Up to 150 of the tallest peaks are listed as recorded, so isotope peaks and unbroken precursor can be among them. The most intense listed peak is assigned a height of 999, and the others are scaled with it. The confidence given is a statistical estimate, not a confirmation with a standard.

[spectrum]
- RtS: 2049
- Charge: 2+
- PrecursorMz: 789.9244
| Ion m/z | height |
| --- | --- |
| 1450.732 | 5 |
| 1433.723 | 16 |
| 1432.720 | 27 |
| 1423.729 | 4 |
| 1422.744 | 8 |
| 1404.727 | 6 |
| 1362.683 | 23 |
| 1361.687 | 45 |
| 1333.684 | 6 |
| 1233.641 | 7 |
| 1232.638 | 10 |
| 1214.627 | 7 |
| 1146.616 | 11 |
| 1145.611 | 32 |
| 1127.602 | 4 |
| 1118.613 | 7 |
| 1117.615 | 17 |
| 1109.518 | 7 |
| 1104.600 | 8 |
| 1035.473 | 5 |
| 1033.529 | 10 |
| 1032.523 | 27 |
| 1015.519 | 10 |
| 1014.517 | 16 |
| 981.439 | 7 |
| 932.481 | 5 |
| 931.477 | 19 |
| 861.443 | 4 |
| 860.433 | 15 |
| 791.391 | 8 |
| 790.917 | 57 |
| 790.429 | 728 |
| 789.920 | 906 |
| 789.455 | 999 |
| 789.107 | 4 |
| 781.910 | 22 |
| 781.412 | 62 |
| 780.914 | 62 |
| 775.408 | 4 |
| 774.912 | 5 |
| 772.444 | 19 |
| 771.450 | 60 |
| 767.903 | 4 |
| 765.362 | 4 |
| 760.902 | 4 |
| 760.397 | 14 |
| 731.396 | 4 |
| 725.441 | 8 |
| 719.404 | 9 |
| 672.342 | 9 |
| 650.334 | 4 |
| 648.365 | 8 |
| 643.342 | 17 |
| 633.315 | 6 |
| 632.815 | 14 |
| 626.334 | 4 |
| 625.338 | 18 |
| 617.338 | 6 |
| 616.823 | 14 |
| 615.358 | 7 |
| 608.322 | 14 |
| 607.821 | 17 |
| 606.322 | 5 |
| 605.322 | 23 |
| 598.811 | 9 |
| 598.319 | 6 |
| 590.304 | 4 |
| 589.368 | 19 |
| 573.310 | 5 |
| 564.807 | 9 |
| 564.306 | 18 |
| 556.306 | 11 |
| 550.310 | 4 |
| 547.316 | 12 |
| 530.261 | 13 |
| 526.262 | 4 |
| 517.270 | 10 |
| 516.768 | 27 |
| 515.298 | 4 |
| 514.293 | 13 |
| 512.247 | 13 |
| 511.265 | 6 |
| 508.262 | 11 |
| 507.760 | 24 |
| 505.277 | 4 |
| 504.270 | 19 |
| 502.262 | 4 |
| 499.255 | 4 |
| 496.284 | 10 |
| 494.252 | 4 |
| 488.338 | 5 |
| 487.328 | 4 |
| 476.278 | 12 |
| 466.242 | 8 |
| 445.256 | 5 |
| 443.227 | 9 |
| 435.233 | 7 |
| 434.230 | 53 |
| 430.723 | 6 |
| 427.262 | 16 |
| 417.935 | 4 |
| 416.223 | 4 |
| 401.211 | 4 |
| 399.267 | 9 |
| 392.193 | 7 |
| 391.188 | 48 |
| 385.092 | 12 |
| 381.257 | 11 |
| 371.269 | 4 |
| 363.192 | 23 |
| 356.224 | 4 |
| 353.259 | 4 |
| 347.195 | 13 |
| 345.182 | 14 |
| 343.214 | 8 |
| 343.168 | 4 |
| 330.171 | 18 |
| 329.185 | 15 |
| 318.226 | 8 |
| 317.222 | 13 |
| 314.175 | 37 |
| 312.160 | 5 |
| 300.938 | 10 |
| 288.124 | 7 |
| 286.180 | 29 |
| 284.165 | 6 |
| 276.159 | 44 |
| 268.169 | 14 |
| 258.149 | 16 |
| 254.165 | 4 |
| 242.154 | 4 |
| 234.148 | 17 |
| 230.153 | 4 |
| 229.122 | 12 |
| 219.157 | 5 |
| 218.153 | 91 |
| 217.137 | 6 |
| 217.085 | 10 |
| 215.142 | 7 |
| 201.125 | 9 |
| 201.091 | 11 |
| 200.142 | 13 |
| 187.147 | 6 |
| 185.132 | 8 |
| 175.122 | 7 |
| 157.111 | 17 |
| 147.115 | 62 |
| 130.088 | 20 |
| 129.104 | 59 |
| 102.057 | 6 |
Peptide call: RPISYNEATISEAK (0.99)
Modified residues: none
Molecular formula: C68H111N19O24
Precursor mass error: +18.6 ppm
Cleavages seen: 10 of 13
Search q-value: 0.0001
Species: Carnobacterium maltaromaticum
Residues the ladder does not order: I3-N6
Assigned peaks:
ion	m/z
immonium E	102.06
y1-H2O+	129.10
y1-NH3+	130.09
y1+	147.12
internal TI-CO	187.15
y2-H2O+	200.14
internal EA	201.09
y2-NH3+	201.13
internal TI	215.14
internal SE	217.09
y2+	218.15
y2+ isotope	219.16
b2+	254.17
internal ATI-H2O	268.17
internal ATI	286.18
internal SEA	288.12
y3-H2O+	329.19
y3-NH3+	330.17
y3+	347.20
internal ISEA	401.21
y4-H2O+	416.22
b7++	430.72
y4+	434.23
y4+ isotope	435.23
b8++	466.24
b9-H2O++	507.76
b9-H2O++ isotope	508.26
b9++	516.77
b9++ isotope	517.27
y5+	547.32
b10-H2O++	564.31
b10-H2O++ isotope	564.81
b10++	573.31
b11-H2O++	607.82
b11-H2O++ isotope	608.32
b11++	616.82
y6+	648.37
b12-H2O++	672.34
y7+	719.40
b6+	731.40
p-H2O++	780.91
p-H2O++ isotope	781.41
p-H2O++ 2nd isotope	781.91
p++	789.92
b7+	860.43
b7+ isotope	861.44
b8+	931.48
b8+ isotope	932.48
b9-H2O+	1014.52
b9-H2O+ isotope	1015.52
b9+	1032.52
b9+ isotope	1033.53
a10+	1117.62
a10+ isotope	1118.61
b10-H2O+	1127.60
b10+	1145.61
b10+ isotope	1146.62
b11-H2O+	1214.63
b11+	1232.64
b11+ isotope	1233.64
a12+	1333.68
b12+	1361.69
b12+ isotope	1362.68
y13-H2O+	1404.73
y13+	1422.74
b13+	1432.72
b13+ isotope	1433.72

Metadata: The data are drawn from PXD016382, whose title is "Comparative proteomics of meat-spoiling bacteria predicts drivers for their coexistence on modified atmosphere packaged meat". The sample: material: bacterial cells; medium: meat simulation medium; time: exponential growth phase. The protease here was trypsin. Instrument used: Q Exactive HF-X. Fragmentation used: HCD.